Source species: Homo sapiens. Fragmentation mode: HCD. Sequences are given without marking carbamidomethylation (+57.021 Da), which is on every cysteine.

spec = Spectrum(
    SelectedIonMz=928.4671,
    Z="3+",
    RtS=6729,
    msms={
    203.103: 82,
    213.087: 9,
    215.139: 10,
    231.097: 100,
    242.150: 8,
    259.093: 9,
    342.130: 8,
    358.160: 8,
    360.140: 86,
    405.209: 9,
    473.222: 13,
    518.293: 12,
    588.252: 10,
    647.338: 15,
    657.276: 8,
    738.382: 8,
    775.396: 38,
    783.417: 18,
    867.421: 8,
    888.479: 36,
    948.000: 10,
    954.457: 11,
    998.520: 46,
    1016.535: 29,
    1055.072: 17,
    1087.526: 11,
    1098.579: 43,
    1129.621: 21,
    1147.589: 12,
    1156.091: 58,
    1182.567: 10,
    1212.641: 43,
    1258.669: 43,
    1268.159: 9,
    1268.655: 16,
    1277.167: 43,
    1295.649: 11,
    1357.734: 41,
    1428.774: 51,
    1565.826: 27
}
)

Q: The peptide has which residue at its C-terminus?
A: R (arginine).

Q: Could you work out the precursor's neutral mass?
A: First m/z − 1.00728, then × 3: 2782.379 Da.

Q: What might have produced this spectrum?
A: TEELDSITSELHAVEIQIQELTER [very strong]

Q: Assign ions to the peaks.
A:
231.097: b2
360.140: b3
203.103: a2
1156.091: y20^2+
1428.774: y12
998.520: y17^2+
1098.579: y19^2+
1277.167: y22^2+
1212.641: y21^2+
1258.669: y10
1357.734: y11
775.396: y6
888.479: y7
1016.535: y8
1565.826: y13
1129.621: y9
783.417: y13^2+
1055.072: y18^2+
1268.655: y22-H2O^2+ isotope
647.338: y5
473.222: b4
1147.589: y20-NH3^2+
518.293: y4
588.252: b5
215.139: internal IT
948.000: y16^2+
1268.159: y22-H2O^2+
259.093: internal EE
405.209: y3
213.087: b2-H2O
657.276: b6-H2O
242.150: internal IQ
358.160: internal ELD
342.130: b3-H2O

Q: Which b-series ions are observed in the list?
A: b2, b3, b4 and b5.

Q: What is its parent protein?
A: ATP-dependent DNA helicase Q1 (RECQL, P46063), residues 8 to 31.

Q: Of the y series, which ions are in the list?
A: y3, y4, y5, y6, y7, y8, y9, y10, y11, y12, y13, y16, y17, y18, y19, y20, y21 and y22.